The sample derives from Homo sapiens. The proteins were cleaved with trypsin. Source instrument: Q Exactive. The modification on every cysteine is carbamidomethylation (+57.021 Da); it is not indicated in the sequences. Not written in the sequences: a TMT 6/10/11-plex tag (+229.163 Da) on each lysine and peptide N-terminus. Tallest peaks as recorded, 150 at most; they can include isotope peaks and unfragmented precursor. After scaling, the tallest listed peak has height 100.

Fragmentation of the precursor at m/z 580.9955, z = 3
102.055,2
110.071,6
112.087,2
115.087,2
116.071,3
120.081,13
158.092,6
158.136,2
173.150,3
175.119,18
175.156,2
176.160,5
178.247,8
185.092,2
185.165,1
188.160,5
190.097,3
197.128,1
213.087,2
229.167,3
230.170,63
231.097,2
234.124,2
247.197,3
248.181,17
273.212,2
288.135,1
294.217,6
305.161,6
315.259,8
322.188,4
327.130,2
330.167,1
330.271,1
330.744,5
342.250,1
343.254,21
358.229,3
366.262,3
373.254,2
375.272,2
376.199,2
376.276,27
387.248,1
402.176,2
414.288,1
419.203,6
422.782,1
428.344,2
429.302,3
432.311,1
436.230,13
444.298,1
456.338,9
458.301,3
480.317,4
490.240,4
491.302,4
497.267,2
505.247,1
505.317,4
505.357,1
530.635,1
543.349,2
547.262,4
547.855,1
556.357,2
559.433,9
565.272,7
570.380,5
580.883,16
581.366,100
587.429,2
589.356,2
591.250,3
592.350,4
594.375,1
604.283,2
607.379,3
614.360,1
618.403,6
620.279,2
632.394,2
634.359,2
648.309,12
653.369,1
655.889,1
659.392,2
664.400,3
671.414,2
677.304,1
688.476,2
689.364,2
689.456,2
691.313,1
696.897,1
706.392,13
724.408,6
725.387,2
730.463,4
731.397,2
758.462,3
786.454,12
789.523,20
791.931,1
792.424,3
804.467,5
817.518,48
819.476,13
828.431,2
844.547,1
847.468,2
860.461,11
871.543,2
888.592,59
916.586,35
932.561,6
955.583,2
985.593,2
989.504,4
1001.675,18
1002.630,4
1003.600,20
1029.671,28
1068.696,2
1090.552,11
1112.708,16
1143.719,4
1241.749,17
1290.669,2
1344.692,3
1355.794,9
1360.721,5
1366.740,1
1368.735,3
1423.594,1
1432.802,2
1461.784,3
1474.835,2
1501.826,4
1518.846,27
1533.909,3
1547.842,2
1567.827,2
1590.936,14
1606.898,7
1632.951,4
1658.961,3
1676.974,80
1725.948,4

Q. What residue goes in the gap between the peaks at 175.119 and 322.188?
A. They sit 147.069 apart, and that matches phenylalanine (F) (residue mass 147.068).

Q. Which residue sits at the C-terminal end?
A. Arginine (R).

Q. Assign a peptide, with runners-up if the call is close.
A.
* KTEVLM(+15.99)ENFR (confidence 99%)

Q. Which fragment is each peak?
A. immonium E 102.055 | immonium R-17 112.087 | immonium F 120.081 | y1-17 158.092 | y1 175.119 | intact tag 230.170 | b1^2 294.217 | y2-17 305.161 | y2 322.188 | internal TEV 330.167 | y3-17 419.203 | y3 436.230 | y4-18 547.262 | a1 559.433 | y4 565.272 | b1 587.429 | y5-64 648.309 | b2 688.476 | a3 789.523 | b3 817.518 | y7-64 860.461 | a4 888.592 | b4 916.586 | y8-64 989.504 | a5 1001.675 | b5 1029.671 | y9-64 1090.552 | b6-64 1112.708 | b7-64 1241.749 | b8-64 1355.794

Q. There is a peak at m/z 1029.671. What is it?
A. That's b5 at m/z 1029.671, in other words the first 5 residues (KTEVL), charge 1+.

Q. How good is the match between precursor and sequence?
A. Compared with the calculated m/z (580.9955), the error amounts to 0.0 ppm.

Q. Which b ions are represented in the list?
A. b1, b2, b3, b4 and b5.

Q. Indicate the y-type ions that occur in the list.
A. y1, y2, y3 and y4.